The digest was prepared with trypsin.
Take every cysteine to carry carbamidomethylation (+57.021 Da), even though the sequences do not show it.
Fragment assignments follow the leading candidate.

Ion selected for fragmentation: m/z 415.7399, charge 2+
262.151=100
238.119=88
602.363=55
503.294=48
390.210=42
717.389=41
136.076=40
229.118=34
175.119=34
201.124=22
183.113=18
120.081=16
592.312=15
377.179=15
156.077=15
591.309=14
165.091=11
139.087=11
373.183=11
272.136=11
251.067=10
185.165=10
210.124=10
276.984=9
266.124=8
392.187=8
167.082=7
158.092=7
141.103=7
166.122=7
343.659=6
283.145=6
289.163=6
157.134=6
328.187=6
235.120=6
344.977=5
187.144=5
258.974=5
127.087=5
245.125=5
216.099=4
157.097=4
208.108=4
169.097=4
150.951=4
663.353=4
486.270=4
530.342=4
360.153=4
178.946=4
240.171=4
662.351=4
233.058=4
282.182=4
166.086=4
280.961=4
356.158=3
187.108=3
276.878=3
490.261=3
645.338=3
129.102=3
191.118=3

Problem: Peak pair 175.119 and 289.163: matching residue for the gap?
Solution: The separation is 114.044, consistent with asparagine (N) at residue mass 114.043.

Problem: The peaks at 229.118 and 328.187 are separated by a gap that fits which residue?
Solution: gap=99.069; residue=valine (V); residue mass=99.068

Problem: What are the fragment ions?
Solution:
* 602.36 = y5
* 503.29 = y4
* 390.21 = y3
* 717.39 = y6
* 229.12 = b2
* 175.12 = y1
* 201.12 = a2
* 373.18 = y3-NH3
* 272.14 = y2-NH3
* 158.09 = y1-NH3
* 289.16 = y2
* 328.19 = b3
* 486.27 = y4-NH3

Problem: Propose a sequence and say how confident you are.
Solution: IDVLTNR (90%) / LDVITNR (10%)
Mass alone cannot separate the I and L versions.

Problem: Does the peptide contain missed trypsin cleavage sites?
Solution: No missed cleavages.

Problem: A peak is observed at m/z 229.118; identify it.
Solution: At m/z 229.118: b2, corresponding to the first 2 residues (ID), charge 1+.

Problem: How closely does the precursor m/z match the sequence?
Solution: theoretical_mz=415.7402; error=-0.6 ppm.